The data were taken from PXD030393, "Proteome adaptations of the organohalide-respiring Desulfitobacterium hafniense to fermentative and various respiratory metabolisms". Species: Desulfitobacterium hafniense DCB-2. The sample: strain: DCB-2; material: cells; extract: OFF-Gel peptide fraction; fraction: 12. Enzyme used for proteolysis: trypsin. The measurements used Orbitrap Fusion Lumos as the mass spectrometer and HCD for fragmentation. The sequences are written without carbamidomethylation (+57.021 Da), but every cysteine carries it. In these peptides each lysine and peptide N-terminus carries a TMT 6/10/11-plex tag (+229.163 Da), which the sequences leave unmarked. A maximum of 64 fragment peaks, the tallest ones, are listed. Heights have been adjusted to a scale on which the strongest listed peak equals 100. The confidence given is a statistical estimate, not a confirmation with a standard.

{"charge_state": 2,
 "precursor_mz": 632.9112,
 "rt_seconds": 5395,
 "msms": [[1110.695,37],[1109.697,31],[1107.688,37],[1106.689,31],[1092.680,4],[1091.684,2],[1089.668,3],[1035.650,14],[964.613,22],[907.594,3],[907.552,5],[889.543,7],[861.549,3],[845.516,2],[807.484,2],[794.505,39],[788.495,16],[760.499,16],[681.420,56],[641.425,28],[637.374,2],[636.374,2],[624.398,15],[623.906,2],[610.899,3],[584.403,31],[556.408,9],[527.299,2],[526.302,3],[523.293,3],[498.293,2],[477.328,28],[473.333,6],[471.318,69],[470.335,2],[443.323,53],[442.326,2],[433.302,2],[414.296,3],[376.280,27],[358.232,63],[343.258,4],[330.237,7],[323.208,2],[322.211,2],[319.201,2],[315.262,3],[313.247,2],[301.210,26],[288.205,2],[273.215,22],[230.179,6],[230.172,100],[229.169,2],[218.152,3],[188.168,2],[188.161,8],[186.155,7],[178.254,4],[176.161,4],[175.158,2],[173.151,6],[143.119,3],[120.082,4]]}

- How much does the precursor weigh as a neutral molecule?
  Mass (neutral) 1263.808 Da, computed as (m/z − 1.00728) × 2.

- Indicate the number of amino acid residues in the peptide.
  Number of residues: 8.

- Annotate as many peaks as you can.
  376.280 → y1
477.328 → y2
624.398 → y3
681.420 → y4
794.505 → y5
907.594 → y6
964.613 → y7
301.210 → b1
358.232 → b2
471.318 → b3
584.403 → b4
641.425 → b5
788.495 → b6
889.543 → b7
273.215 → a1
330.237 → a2
443.323 → a3
556.408 → a4
760.499 → a6
861.549 → a7
623.906 → precursor-18^2
120.082 → Imm-F
230.172 → whole tag

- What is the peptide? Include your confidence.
  AGIIGFTK
Conf.: 99%

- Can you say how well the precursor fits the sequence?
  Referenced to the computed m/z of 632.9051, the error is +9.6 ppm.

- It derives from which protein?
  3-oxoacyl-[acyl-carrier-protein] reductase (Dhaf_3817, B8FRS3), residues 160 to 167.

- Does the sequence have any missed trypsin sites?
  Zero.

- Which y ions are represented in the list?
  y1, y2, y3, y4, y5, y6 and y7.